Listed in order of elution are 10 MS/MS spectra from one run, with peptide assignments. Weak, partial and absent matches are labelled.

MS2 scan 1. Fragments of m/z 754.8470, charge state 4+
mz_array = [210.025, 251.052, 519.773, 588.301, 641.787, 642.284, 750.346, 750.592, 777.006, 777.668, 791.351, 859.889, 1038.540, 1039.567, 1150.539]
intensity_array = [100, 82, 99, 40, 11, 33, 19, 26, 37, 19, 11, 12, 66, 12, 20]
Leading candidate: MNDQRKGDHAEPTTHFGYQDVPESQK via the M+1 peak
Estimated probability: 60%
Fragment matches: 588.301 = y5, 1150.539 = y10, 641.787 = b11++, 791.351 = b14++, 859.889 = b15++, 777.006 = b20+++, 750.346 = precursor-NH3++++, 642.284 = b11++ iso1, 750.592 = precursor-NH3++++ iso1

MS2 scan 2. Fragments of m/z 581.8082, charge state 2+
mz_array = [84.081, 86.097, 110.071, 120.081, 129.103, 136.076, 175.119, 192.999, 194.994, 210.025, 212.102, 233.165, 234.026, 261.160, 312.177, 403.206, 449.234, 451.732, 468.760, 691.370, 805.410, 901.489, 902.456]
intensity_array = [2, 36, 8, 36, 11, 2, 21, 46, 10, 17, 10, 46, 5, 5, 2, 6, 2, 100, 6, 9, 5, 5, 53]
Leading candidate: FLPNLQ[+0.9840]HHR
Estimated probability: 80%
Also possible: FLPN[+0.9840]LQHHR 15%
Positional isomers that this scan does not fully resolve.
Fragment matches, assuming the first: 175.119 = y1, 312.177 = y2, 449.234 = y3, 691.370 = y5, 805.410 = y6, 403.206 = y6++, 902.456 = y7, 451.732 = y7++, 261.160 = b2, 233.165 = a2, 212.102 = PN internal, 86.097 = imm L/I, 110.071 = imm H, 120.081 = imm F

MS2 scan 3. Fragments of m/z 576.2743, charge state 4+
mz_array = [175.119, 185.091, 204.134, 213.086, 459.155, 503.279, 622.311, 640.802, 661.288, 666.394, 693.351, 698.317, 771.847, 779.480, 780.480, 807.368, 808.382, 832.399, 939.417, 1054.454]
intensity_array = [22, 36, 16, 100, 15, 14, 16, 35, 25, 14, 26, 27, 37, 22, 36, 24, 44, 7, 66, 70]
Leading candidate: GSGVHHIAFDC[+57.0215]DDIFREVAR via the M+1 peak
Estimated probability: 90%
Fragment matches: 175.119 = y1, 503.279 = y8++, 640.802 = y10++, 698.317 = y11++, 771.847 = y12++, 807.368 = y13++

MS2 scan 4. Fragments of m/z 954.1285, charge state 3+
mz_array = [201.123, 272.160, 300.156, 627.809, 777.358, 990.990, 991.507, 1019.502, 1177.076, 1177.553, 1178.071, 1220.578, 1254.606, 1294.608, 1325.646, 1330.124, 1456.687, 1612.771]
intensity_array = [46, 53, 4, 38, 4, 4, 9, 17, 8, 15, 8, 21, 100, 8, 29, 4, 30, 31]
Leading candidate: SIAFSGEEGPATVGVMAPGEYEFGTAKR via the M+2 peak
Estimated probability: 85%
Also possible: SIAFEGSEGPATVGVMAPGEYEFGTAKR via the M+2 peak 5%
More than one peptide fits the precursor and some of the fragments.
Fragment matches, assuming the first: 1254.606 = y11, 627.809 = y11++, 1325.646 = y12, 1456.687 = y13, 1612.771 = y15, 990.990 = y19++, 1019.502 = y20++, 1220.578 = y24++, 201.123 = b2, 272.160 = b3

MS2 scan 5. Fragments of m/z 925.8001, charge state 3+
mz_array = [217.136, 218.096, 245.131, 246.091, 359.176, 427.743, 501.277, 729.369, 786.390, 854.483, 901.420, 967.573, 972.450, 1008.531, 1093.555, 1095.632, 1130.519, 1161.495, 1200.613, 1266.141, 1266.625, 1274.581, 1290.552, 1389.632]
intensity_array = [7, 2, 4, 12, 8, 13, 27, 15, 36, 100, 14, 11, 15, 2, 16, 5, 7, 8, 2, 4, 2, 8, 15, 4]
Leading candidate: IMMNVGNPDRAFDFAQLPNAGVGLAR via the M+1 peak
Estimated probability: 55%
Fragment matches: 854.483 = y9, 427.743 = y9++, 967.573 = y10, 1095.632 = y11, 1093.555 = y21++, 245.131 = b2, 1130.519 = b21++, 217.136 = a2, 218.096 = MN-CO internal, 246.091 = MN internal

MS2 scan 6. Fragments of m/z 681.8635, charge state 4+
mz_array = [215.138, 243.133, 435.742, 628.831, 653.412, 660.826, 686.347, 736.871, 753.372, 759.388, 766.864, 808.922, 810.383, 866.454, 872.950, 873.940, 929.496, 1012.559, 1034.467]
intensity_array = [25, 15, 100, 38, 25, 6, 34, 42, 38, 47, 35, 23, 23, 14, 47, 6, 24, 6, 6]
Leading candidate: FLTREEEQRLSQVQLLGDYLASK via the M+1 peak
Estimated probability: 35%
Also possible: FLTREEEQRLSQVQLLSDYLAGK via the M+1 peak 25%
More than one peptide fits the precursor and some of the fragments.
Fragment matches, assuming the first: 753.372 = y7, 866.454 = y8, 759.388 = b12++, 808.922 = b13++, 872.950 = b14++, 929.496 = b15++, 686.347 = b11-H2O++, 215.138 = LT internal

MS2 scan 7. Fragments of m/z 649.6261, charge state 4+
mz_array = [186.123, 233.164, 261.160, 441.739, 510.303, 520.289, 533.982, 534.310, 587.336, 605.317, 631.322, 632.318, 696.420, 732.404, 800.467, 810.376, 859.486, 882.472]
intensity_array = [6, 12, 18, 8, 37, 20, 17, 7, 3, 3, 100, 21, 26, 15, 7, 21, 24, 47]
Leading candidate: GKLQPGITLRDLVHAIPYYAIQK via the M+1 peak
Estimated probability: 60%
Fragment matches: 882.472 = y7, 441.739 = y7++, 186.123 = b2, 696.420 = b13++, 510.303 = b14+++, 800.467 = b15++, 533.982 = b15+++

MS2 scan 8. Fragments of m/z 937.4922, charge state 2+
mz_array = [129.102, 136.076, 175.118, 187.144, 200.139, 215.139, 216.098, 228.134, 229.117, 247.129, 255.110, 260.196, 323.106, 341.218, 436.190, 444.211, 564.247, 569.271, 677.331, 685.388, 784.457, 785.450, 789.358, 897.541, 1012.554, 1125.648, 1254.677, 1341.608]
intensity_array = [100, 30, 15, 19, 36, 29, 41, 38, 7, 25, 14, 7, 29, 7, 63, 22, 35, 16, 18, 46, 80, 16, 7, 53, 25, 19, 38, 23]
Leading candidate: TNLDKLVIDLETNGTLD
Estimated probability: 99%
Fragment matches: 247.129 = y2, 216.098 = b2, 444.211 = b4, 685.388 = b6, 784.457 = b7, 897.541 = b8, 1125.648 = b10, 229.117 = y2-H2O, 187.144 = TL-CO internal, 200.139 = NL-CO internal, 215.139 = TL internal, 228.134 = NL internal

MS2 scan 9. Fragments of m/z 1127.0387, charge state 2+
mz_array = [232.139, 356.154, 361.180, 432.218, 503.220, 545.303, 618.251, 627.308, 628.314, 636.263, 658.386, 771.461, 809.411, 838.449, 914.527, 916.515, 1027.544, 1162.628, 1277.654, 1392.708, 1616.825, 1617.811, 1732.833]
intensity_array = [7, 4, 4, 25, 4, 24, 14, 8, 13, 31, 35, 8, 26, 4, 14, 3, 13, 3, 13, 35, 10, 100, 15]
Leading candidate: TGAGSFDPQN[+0.9840]DDYLILLAEGR
Estimated probability: 95%
Fragment matches: 232.139 = y2, 361.180 = y3, 432.218 = y4, 545.303 = y5, 658.386 = y6, 771.461 = y7, 1162.628 = y10, 1277.654 = y11, 1392.708 = y12, 1617.811 = y14, 809.411 = y14++, 1732.833 = y15, 636.263 = b7, 356.154 = b5-H2O, 503.220 = b6-H2O, 618.251 = b7-H2O

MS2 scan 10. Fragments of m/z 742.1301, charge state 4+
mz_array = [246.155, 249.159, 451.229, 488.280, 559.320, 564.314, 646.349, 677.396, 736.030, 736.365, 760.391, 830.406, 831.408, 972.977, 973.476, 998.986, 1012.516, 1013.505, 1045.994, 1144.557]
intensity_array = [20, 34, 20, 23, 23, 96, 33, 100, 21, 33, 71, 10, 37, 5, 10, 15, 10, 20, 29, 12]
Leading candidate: HVDVLIPVYN[+0.9840]GLHETLEC[+57.0215]INSALEAR via the M+2 peak
Estimated probability: 90%
Fragment matches: 246.155 = y2, 488.280 = y4, 559.320 = y5, 646.349 = y6, 760.391 = y7, 451.229 = b4, 564.314 = b5, 677.396 = b6

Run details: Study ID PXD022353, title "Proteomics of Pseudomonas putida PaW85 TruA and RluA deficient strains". Sample species: Pseudomonas putida KT2440. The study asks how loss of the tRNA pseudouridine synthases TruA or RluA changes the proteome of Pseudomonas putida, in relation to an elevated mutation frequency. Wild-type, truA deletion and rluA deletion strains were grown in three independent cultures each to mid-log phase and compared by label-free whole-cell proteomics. Conditions of this sample: strain: PaW85 (KT2440 isogenic); material: whole cells; genotype: rluA deletion; medium: M9 glucose + casamino acids; time: mid-log phase. The enzyme used for digestion was trypsin. The data come from LTQ Orbitrap XL.